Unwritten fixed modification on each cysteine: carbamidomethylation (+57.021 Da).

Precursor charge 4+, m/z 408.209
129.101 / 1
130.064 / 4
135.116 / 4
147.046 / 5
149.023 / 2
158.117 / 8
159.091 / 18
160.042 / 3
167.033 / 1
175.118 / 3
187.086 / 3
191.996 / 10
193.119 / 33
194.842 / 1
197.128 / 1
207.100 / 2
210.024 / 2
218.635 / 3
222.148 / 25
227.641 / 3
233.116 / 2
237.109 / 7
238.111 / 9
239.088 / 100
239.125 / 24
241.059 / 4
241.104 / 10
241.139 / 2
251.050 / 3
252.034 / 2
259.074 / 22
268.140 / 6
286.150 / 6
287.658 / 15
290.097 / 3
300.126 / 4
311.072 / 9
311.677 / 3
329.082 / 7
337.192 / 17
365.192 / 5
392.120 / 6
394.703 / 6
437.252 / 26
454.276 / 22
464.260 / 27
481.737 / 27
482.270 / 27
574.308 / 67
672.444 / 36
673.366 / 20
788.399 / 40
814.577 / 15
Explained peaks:
y4	574.308
y6	788.399
y8^2	481.737
b4	482.270
b4-H2O	464.260
y3	437.252
a4	454.276
imm(W)	159.091
y5^2	337.192
y4^2	287.658
b2-H2O	268.140
b2	286.150
y6^2	394.703
b3-H2O	365.192
y1	175.118
int SSD	290.097
int PV	197.128
Best hit: ERPVWSSDVHYVR (firm, 99%)
Modifications: none | Chemical formula: C73H108N22O21 | Calculated mass: 1628.8059 Da | Protein: Hydrolase (CMN_02419, A0AAI8ZJY5) | Location: 300-312 | Species: Clavibacter nebraskensis | Measured neutral mass: 1628.807 Da

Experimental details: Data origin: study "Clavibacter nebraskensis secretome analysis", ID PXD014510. Source organism: Clavibacter nebraskensis NCPPB 2581. Experimental condition: material: bacterial secretome; strain: DOAB232 (weakly aggressive); medium: tomato xylem sap (non-host). Protease used: trypsin. Acquisition was done on Q Exactive.